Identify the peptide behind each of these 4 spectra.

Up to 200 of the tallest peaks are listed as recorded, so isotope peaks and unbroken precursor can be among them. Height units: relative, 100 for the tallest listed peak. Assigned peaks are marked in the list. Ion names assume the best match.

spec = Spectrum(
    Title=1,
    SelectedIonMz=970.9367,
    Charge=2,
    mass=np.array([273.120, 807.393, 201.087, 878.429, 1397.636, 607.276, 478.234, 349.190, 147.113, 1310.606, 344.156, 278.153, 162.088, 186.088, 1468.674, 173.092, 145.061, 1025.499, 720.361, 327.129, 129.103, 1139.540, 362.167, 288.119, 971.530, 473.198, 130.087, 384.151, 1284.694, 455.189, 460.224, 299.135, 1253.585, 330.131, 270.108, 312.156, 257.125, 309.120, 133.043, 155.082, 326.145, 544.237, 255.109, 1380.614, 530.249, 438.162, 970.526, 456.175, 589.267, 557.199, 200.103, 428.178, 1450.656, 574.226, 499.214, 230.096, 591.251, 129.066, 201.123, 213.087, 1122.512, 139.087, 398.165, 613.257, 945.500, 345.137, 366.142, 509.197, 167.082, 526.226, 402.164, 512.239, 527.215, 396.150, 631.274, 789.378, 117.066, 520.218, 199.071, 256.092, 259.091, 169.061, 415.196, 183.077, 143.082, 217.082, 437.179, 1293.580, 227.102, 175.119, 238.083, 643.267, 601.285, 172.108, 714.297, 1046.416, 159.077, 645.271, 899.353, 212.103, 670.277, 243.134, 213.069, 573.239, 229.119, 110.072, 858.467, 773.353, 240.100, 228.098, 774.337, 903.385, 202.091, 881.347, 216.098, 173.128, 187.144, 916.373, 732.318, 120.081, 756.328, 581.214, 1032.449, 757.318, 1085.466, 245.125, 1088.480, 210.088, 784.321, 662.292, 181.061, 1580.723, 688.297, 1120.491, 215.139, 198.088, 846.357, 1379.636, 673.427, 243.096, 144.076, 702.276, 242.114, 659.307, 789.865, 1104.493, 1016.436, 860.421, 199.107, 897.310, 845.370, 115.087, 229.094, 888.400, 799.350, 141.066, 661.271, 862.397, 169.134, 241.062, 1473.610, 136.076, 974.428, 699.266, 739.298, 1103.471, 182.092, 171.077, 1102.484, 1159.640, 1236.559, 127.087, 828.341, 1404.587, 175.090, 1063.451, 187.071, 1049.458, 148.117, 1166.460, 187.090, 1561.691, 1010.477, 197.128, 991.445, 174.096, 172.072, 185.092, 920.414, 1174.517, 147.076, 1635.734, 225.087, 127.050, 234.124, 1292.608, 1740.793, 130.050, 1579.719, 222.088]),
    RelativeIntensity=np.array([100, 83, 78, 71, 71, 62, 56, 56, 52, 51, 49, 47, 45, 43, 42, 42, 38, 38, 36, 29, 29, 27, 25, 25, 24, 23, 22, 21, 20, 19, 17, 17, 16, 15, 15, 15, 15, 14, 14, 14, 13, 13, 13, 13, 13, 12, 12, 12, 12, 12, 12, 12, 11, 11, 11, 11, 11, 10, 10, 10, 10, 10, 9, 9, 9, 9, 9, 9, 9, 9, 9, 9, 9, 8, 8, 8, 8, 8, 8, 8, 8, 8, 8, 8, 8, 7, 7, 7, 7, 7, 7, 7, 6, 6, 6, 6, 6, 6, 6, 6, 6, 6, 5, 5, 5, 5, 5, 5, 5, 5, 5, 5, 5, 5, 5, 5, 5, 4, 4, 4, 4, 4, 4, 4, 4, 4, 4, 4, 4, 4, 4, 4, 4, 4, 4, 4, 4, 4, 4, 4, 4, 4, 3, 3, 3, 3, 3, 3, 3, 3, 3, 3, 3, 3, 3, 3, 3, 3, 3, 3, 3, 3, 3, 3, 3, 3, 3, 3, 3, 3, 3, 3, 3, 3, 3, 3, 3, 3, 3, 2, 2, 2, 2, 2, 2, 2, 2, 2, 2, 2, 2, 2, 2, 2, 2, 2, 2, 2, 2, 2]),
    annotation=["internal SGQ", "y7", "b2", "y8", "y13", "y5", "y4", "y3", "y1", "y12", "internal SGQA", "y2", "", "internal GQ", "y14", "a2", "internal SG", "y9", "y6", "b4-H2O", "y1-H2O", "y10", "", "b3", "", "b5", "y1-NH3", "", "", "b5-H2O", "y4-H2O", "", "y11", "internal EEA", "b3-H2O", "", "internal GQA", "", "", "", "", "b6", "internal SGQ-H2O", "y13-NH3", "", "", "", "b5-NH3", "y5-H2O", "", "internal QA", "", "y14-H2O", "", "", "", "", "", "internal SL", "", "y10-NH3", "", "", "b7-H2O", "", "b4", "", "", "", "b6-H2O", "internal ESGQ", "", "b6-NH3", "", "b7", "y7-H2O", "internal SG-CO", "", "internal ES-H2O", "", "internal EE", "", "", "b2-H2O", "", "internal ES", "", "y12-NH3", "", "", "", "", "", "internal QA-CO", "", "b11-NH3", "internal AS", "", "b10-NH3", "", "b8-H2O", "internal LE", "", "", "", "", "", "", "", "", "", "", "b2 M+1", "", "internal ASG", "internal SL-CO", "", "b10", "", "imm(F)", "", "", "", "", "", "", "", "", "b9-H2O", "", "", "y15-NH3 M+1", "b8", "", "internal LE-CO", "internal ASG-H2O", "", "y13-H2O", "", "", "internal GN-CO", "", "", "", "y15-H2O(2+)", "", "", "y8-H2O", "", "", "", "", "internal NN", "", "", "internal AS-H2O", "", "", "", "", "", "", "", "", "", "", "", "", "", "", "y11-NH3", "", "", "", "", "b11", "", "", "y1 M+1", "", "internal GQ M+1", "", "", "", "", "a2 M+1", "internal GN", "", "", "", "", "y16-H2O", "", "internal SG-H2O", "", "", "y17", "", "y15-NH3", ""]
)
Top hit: AESGQASGNNFASLEEAMK (very strong)

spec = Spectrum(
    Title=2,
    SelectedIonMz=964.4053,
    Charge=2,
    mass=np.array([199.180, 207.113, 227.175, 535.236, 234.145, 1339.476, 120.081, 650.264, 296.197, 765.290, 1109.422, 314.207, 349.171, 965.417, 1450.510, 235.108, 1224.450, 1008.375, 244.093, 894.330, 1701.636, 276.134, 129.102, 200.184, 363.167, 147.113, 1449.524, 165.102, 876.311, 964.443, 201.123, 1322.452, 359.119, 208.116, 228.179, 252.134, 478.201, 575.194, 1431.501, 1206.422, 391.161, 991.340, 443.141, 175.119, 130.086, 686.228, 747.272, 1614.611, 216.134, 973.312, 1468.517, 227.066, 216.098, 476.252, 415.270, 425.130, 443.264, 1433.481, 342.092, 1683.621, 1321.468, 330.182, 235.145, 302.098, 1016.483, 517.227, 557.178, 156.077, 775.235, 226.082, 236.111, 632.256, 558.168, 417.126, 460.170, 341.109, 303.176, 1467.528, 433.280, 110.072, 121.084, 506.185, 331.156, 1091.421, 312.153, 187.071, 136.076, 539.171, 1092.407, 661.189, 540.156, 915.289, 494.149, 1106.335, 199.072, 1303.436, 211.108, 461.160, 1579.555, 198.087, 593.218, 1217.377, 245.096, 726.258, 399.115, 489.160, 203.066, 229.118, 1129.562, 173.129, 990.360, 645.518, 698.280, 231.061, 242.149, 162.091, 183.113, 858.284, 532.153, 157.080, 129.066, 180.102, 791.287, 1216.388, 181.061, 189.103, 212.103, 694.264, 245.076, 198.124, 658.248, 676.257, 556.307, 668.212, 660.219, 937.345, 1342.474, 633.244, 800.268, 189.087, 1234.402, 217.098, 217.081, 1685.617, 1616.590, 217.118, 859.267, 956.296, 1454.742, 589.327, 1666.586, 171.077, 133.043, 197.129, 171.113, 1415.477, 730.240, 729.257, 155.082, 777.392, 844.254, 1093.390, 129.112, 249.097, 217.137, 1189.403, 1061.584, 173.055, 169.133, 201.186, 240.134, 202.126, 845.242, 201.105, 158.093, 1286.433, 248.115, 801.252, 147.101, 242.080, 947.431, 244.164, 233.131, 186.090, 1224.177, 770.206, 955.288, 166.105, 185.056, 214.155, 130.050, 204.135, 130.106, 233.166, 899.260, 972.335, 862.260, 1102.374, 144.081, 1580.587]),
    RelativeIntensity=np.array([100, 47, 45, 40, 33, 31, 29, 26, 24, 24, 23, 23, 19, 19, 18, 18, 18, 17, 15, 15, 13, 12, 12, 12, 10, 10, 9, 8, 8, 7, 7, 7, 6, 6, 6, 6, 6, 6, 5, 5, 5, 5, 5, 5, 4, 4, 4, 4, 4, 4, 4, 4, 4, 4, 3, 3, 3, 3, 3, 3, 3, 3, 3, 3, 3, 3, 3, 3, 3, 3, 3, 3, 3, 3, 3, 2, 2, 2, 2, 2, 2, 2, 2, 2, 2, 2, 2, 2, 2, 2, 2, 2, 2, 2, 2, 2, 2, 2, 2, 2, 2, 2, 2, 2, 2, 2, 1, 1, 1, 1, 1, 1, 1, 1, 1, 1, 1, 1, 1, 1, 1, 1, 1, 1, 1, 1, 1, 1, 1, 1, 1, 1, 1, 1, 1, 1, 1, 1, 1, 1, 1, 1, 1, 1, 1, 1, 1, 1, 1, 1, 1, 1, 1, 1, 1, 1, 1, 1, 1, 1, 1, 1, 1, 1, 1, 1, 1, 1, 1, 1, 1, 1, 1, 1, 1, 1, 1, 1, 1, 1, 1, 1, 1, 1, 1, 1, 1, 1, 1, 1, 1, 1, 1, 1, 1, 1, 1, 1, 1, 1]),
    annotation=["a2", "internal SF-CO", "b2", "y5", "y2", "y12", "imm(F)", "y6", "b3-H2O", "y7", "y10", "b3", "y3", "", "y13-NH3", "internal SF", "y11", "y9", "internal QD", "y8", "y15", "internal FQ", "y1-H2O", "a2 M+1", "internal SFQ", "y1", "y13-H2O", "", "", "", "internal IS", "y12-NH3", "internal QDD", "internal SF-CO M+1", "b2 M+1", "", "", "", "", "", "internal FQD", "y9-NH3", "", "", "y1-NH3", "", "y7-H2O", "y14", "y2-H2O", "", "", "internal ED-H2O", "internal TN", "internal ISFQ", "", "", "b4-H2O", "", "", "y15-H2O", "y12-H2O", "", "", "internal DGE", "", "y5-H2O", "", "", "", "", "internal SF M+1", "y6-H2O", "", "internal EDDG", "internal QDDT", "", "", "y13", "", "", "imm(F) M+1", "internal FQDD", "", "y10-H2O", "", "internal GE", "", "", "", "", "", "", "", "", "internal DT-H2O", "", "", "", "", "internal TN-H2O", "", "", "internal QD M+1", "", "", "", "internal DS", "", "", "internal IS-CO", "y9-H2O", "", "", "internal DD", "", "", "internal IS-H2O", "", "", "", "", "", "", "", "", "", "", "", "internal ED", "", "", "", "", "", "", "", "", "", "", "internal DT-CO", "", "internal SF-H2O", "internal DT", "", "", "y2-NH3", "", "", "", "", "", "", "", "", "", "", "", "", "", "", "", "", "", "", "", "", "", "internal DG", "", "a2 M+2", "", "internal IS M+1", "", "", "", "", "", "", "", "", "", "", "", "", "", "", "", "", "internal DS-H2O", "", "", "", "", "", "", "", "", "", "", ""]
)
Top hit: LISFQDDTNEDDGEDSK (very strong)

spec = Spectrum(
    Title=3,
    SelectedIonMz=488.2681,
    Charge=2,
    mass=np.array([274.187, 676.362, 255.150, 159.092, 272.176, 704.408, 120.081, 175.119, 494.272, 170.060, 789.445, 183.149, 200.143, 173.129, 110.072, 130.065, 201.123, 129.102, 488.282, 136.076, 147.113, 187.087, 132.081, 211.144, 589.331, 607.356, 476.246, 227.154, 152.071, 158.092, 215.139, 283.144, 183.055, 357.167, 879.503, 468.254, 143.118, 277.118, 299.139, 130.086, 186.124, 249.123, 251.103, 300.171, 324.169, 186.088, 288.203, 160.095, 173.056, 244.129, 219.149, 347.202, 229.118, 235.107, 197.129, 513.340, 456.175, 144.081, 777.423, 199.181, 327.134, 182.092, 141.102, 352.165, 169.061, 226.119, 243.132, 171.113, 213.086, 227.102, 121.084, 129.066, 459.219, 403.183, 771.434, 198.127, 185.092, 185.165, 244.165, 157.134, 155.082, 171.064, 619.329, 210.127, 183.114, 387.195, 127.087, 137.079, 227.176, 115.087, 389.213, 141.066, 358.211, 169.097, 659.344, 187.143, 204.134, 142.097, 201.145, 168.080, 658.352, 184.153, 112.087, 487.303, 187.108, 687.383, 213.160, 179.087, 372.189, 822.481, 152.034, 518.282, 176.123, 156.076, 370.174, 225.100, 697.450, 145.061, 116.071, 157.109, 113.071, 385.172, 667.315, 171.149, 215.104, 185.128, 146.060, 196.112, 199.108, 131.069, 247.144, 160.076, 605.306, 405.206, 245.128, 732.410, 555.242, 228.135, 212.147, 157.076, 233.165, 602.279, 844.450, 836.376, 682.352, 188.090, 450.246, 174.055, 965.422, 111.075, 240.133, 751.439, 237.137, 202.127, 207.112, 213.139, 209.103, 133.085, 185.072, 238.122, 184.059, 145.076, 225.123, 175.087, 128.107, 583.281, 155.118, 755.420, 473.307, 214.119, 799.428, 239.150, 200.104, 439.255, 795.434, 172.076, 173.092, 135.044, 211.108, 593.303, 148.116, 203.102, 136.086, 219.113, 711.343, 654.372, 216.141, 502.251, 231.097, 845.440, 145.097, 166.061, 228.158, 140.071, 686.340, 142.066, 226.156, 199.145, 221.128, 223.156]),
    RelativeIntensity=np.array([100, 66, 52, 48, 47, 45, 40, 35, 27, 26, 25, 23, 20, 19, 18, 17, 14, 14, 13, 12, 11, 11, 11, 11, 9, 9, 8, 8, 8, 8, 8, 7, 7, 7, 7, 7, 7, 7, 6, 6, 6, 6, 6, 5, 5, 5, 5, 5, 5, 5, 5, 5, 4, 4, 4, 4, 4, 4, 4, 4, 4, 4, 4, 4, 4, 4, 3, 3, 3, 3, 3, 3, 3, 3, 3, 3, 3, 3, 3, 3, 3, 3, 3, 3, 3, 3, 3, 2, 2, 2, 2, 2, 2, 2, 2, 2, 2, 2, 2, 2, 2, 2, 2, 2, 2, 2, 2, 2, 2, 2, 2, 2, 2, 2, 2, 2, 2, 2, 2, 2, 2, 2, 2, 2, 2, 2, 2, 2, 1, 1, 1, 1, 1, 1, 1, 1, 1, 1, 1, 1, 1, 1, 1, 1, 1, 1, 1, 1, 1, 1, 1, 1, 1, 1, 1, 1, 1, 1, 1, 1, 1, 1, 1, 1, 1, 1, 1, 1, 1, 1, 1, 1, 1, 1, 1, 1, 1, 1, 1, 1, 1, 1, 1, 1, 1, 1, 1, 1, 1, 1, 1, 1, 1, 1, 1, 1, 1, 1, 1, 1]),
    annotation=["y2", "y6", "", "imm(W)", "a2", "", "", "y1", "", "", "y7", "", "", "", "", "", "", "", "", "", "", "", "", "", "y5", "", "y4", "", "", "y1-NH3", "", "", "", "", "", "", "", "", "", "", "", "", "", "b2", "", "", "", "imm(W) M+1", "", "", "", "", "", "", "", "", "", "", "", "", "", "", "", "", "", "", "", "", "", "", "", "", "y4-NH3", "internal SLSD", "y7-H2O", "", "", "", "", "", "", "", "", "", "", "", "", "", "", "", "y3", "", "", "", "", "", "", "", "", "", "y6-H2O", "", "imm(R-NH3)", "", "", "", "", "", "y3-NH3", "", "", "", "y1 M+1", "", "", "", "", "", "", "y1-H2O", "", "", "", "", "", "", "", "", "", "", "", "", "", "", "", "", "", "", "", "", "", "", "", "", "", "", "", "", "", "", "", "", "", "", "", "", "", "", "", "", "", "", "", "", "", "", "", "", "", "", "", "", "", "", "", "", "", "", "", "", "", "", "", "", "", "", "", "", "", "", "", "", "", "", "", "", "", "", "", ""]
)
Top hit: WLSLSDVR (very strong)

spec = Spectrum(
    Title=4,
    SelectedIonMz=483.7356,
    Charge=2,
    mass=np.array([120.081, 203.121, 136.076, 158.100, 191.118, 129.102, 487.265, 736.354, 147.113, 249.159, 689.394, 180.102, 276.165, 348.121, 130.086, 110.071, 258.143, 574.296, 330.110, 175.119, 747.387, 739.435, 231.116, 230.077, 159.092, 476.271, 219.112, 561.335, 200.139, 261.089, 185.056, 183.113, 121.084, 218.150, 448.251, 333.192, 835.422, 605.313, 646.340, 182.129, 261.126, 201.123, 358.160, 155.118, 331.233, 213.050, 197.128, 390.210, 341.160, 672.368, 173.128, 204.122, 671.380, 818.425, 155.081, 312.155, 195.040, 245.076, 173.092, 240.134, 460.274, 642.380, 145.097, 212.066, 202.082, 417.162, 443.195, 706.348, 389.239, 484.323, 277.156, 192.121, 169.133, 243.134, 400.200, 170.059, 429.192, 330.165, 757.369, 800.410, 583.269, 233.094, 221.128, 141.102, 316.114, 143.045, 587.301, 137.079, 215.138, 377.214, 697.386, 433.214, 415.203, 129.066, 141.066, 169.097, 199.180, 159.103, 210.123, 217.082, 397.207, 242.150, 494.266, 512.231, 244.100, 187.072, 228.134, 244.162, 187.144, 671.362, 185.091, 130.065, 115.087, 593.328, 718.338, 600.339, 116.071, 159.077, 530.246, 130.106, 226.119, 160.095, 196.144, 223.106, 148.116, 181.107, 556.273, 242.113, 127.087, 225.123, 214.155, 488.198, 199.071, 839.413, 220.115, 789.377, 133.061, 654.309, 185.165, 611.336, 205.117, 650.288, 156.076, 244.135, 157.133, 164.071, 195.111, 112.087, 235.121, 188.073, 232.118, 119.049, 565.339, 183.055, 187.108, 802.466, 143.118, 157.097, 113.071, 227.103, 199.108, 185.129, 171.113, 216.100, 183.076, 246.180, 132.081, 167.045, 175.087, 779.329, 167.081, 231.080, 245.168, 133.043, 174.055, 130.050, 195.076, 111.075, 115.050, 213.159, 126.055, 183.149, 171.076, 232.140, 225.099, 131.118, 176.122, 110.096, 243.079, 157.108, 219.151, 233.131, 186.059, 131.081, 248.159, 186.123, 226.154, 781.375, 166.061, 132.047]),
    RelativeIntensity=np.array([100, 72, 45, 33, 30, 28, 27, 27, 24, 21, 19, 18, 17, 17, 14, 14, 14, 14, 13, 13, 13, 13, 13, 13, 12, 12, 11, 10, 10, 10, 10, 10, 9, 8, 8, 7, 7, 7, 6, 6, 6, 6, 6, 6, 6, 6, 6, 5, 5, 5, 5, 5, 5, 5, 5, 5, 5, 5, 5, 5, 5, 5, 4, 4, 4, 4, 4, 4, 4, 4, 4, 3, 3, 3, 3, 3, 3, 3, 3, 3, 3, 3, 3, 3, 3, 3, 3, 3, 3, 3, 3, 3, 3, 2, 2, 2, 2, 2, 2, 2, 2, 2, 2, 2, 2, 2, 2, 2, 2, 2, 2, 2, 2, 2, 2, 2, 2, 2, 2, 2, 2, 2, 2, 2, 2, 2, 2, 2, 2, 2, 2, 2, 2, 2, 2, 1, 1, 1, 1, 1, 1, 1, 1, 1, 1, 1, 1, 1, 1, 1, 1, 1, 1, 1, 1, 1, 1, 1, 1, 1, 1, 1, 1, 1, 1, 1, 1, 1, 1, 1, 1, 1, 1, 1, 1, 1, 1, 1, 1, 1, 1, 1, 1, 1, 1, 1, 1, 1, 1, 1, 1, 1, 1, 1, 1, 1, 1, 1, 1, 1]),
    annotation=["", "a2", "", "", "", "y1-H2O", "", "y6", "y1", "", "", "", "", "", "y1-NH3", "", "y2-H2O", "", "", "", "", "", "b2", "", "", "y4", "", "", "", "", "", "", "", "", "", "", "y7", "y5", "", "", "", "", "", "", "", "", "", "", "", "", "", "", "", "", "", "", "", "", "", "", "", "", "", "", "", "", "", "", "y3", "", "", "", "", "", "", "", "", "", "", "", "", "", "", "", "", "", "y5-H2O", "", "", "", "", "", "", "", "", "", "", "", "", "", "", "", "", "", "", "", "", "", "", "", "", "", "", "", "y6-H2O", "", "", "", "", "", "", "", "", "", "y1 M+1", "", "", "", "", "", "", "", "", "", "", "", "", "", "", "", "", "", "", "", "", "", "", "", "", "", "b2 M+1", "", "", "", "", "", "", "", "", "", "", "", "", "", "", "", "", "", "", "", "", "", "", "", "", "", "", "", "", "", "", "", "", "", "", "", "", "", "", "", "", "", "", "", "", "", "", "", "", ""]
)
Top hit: MVMESIEK (very strong)

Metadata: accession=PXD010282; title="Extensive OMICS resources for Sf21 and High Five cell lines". Species listed for the study: Spodoptera frugiperda and Trichoplusia ni. Cleaved with trypsin. Fragments with a clear isotope pattern were recalculated as singly charged ions.